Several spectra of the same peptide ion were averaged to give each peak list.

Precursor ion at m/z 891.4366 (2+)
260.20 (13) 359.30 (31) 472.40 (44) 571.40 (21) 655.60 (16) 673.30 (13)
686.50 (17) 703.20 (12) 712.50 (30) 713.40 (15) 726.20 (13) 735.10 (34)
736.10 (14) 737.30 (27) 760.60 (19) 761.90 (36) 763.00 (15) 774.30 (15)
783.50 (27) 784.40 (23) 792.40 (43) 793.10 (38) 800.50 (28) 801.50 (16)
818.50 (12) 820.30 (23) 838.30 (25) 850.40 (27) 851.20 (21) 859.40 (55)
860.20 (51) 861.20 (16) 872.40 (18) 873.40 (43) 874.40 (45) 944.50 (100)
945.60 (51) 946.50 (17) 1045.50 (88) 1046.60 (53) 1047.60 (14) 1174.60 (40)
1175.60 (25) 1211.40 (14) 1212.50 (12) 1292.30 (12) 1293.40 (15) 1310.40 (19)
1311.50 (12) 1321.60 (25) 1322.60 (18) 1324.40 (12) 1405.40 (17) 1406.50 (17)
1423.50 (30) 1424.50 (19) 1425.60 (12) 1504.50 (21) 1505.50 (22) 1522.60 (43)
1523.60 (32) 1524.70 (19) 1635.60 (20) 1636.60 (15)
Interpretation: VVDM[Oxidation]M[Oxidation]ETGSNDVLVIK
ID confidence: 99%
Modifications: oxidation on M4 and oxidation on M5
Calculated mass: 1780.8587 Da
Explained intensity: 59%
From protein: Ribosome maturation factor RimM (rimM, P0A7X6)
Residues whose order the peaks leave open: G8-S9
Fragment assignments:
260.20 (13)[y(2)] 359.30 (31)[y(3)] 472.40 (44)[y(4)] 571.40 (21)[y(5)] 655.60 (16)[?] 673.30 (13)[?]
686.50 (17)[y(6)] 703.20 (12)[?] 712.50 (30)[?] 713.40 (15)[?] 726.20 (13)[?] 735.10 (34)[y(13)(2+)]
736.10 (14)[?] 737.30 (27)[b(6)] 760.60 (19)[?] 761.90 (36)[?] 763.00 (15)[?] 774.30 (15)[?]
783.50 (27)[y(7)-NH3 or y(14)-H2O(2+)] 784.40 (23)[?] 792.40 (43)[y(14)(2+)] 793.10 (38)[?] 800.50 (28)[y(7)] 801.50 (16)[y(7)+i]
818.50 (12)[?] 820.30 (23)[b(7)-H2O] 838.30 (25)[b(7)] 850.40 (27)[?] 851.20 (21)[?] 859.40 (55)[?]
860.20 (51)[?] 861.20 (16)[?] 872.40 (18)[?] 873.40 (43)[?] 874.40 (45)[?] 944.50 (100)[y(9)]
945.60 (51)[y(9)+i] 946.50 (17)[?] 1045.50 (88)[y(10)] 1046.60 (53)[y(10)+i] 1047.60 (14)[?] 1174.60 (40)[y(11)]
1175.60 (25)[y(11)+i] 1211.40 (14)[b(11)] 1212.50 (12)[b(11)+i] 1292.30 (12)[?] 1293.40 (15)[b(12)-NH3] 1310.40 (19)[b(12)]
1311.50 (12)[b(12)+i] 1321.60 (25)[y(12)] 1322.60 (18)[y(12)+i] 1324.40 (12)[?] 1405.40 (17)[?] 1406.50 (17)[b(13)-NH3]
1423.50 (30)[b(13)] 1424.50 (19)[b(13)+i] 1425.60 (12)[?] 1504.50 (21)[?] 1505.50 (22)[?] 1522.60 (43)[b(14)]
1523.60 (32)[b(14)+i] 1524.70 (19)[?] 1635.60 (20)[b(15)] 1636.60 (15)[b(15)+i]

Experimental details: Organism of origin: Escherichia coli. Fragmented using CID. MS2 resolution: low (0.5 m/z tolerance).